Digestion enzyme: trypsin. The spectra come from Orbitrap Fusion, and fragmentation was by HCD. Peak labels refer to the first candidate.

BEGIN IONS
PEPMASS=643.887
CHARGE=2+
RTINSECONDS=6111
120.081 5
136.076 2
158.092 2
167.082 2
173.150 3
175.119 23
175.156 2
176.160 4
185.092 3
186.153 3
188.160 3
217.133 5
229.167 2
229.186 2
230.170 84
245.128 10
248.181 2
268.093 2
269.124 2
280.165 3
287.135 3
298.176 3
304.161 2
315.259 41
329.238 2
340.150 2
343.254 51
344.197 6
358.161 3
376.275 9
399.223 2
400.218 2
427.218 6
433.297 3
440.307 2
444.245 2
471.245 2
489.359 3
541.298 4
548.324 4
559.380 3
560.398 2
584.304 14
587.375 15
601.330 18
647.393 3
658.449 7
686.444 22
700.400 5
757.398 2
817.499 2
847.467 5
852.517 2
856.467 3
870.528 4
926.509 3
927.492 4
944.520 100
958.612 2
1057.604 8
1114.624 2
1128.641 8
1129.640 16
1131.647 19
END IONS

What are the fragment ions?
175.119 y1, 304.161 y2, 601.330 y5, 700.400 y6, 847.467 y7, 944.520 y8, 343.254 b1, 440.307 b2, 587.375 b3, 686.444 b4, 870.528 b6, 158.092 y1-NH3, 287.135 y2-NH3, 400.218 y3-NH3, 584.304 y5-NH3, 926.509 y8-H2O, 927.492 y8-NH3, 852.517 b6-H2O, 315.259 a1, 559.380 a3, 658.449 a4, 167.082 PS-H2O internal, 185.092 PS internal, 217.133 PF-CO internal, 245.128 PF internal, 280.165 PSL-H2O internal, 298.176 PSL internal, 344.197 PFV internal, 427.218 PSLE internal, 120.081 imm(F), 230.170 intact tag

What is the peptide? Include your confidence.
(tmt)-LPFVPSLER, probability 99%

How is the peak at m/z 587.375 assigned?
m/z 587.375 = b3; the first 3 residues (LPF), charge 1+.

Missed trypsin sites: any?
There are none.

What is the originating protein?
Uncharacterized protein, isoform C (Dmel\CG6454, Q8IMW9), residues 571 to 579.